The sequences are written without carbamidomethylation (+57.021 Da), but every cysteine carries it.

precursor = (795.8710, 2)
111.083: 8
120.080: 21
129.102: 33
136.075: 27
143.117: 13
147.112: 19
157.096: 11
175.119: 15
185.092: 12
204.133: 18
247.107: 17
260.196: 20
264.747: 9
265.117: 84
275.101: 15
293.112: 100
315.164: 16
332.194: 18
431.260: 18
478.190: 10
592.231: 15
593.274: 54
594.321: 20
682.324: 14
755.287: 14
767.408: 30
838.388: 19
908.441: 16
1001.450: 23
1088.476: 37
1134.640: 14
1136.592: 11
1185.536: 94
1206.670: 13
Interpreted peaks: 147.11 -> y1 +K | 204.13 -> y2 +G | 332.19 -> y3 +Q | 431.26 -> y4 +V | 594.32 -> y5 +Y | 838.39 -> y7 +ED | 1001.45 -> y8 +Y | 1088.48 -> y9 +S | 1185.54 -> y10 +P | 593.27 -> y10++ | 293.11 -> b2 +EY | 129.10 -> y1-H2O | 315.16 -> y3-NH3 | 275.10 -> b2-H2O | 265.12 -> a2 | 157.10 -> internal PS-CO | 185.09 -> internal PS | 755.29 -> internal PSYEDY | 136.08 -> imm(Y)
Proposed sequence: EYLPSYEDYVQGK
Reliability: firm, 99%
Modified residues: none; Formula: C73H103N15O25; Backbone bonds with an ion: 10 of 12; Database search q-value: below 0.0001; Measured neutral mass: 1589.727 Da; Stretches of unproven order: E1-Y2, E7-D8

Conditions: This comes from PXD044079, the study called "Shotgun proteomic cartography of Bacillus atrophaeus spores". Taxonomy: Bacillus atrophaeus ATCC 9372. The sample: strain: ATCC 9372; material: spores; extract: SDS-PAGE single band, trypsin digest. The protease here was trypsin. Instrument of acquisition: Q Exactive HF.